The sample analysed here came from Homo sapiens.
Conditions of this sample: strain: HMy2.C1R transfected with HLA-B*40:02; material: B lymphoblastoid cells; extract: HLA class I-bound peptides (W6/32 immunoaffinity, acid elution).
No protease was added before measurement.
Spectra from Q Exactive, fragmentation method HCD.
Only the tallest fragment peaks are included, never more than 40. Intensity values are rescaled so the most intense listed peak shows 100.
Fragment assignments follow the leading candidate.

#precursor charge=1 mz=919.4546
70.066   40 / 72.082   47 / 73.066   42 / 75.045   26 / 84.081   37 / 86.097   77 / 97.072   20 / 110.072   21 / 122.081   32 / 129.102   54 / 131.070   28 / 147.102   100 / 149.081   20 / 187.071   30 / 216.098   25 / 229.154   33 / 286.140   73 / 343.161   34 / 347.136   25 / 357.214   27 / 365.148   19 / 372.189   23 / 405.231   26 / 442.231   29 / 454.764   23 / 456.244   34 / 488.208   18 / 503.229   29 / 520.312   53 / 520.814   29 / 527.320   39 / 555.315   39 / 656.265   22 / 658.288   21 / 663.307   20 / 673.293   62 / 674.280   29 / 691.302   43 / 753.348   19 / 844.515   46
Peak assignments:
- 365.148: y3
- 187.071: b2
- 286.140: b3
- 456.244: b5
- 555.315: b6
- 347.136: y3-18
- 503.229: y5-18
- 527.320: a6
- 372.189: internal-GVNT
- 72.082: immonium V
- 86.097: immonium L/I
Best candidate: GEVIGVNTM (95%)
Formula: C38H66N10O14S
Calculated monoisotopic mass: 918.4481 Da
Precursor mass error: -0.8 ppm
Bond coverage: 4 of 8
Source protein: Serine protease HTRA2, mitochondrial (HTRA2, O43464)
Residues: 315-323
Species: Homo sapiens